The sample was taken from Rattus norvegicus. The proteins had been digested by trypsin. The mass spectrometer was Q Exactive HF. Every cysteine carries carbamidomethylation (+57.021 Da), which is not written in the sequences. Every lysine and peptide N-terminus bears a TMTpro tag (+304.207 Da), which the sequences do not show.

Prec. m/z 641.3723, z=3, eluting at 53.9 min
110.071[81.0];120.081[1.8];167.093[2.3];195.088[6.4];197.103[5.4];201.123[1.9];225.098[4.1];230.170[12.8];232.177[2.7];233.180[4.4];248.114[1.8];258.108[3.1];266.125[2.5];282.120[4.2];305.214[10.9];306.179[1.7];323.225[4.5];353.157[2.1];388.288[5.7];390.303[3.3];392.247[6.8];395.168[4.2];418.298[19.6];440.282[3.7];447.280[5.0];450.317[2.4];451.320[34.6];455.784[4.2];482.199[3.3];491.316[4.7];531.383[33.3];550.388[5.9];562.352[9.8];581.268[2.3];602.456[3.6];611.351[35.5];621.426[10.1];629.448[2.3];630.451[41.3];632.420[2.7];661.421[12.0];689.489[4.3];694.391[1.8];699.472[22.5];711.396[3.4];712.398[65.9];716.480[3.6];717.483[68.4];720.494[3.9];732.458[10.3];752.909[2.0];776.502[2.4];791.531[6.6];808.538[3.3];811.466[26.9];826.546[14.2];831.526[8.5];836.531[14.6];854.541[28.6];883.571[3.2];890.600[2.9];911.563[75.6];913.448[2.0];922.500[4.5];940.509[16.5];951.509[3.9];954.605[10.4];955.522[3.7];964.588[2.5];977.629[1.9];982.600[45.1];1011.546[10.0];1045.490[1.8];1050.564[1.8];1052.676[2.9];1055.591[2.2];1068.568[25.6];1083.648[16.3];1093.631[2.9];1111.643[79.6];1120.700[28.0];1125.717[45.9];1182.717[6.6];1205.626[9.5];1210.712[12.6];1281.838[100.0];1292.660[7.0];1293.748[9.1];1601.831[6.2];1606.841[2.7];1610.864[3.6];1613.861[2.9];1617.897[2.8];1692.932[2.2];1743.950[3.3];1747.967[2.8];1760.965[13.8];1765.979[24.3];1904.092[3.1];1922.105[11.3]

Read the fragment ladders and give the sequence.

The precursor ion at m/z 641.3723 carries charge 3+, so its neutral mass is 1921.095 Da.

y ladder, read from the C-terminal end, beginning with water plus a proton (19.018):
y1 451.320: +432.302 = K(+304.21)
y2 611.351: +160.031 = C(+57.02)
y3 712.398: +101.047 = T
y4 811.466: +99.068 = V
y5 940.509: +129.043 = E
y6 1011.546: +71.037 = A
y7 1068.568: +57.022 = G
y8 1205.626: +137.058 = H
y9 1292.660: +87.034 = S
How far from the last y ion to MH+? 629.44 = a stretch of undetermined residues

b ions read from the N-terminal end; the starting point is a proton (1.007):
b1 418.298: +417.291 = L/I with the terminal +304.21
b2 531.383: +113.085 = L/I
b3 630.451: +99.068 = V
b4 717.483: +87.032 = S
b5 854.541: +137.058 = H
b6 911.563: +57.022 = G
b7 982.600: +71.037 = A
b8 1111.643: +129.043 = E
b9 1210.712: +99.069 = V
(MH+ - H2O) less the final b ion: 693.38 = a stretch of undetermined residues

LLVSHGAEVTCK is the matched peptide, and its calculated mass is 1921.095 Da. These steps cannot tell L from I.

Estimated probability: 99%
Identified fragments: immonium H = 110.071 | int(HG-CO) = 167.093 | int(HG) = 195.088 | int(SH-CO) = 197.103 | int(VT) = 201.123 | int(SH) = 225.098 | int(GAE) = 258.108 | int(HGA) = 266.125 | int(SHG) = 282.120 | tag ion = 305.214 | y2(2+) = 306.179 | int(SHGA) = 353.157 | a1 = 390.303 | int(HGAE) = 395.168 | b1 = 418.298 | b6-H2O(2+) = 447.280 | y1 = 451.320 | b2 = 531.383 | a3 = 602.456 | y2 = 611.351 | b3 = 630.451 | a4 = 689.489 | y3-H2O = 694.391 | b4-H2O = 699.472 | y3 = 712.398 | b4 = 717.483 | y11(2+) = 752.909 | y4 = 811.466 | a5 = 826.546 | b5-H2O = 836.531 | b5 = 854.541 | a6 = 883.571 | b6 = 911.563 | y5-H2O = 922.500 | y5 = 940.509 | a7 = 954.605 | b7-H2O = 964.588 | b7 = 982.600 | y6 = 1011.546 | y7-H2O = 1050.564 | y7 = 1068.568 | a8 = 1083.648 | b8-H2O = 1093.631 | b8 = 1111.643 | a9 = 1182.717 | y8 = 1205.626 | b9 = 1210.712 | y9 = 1292.660 | b10-H2O = 1293.748 | parent = 1922.105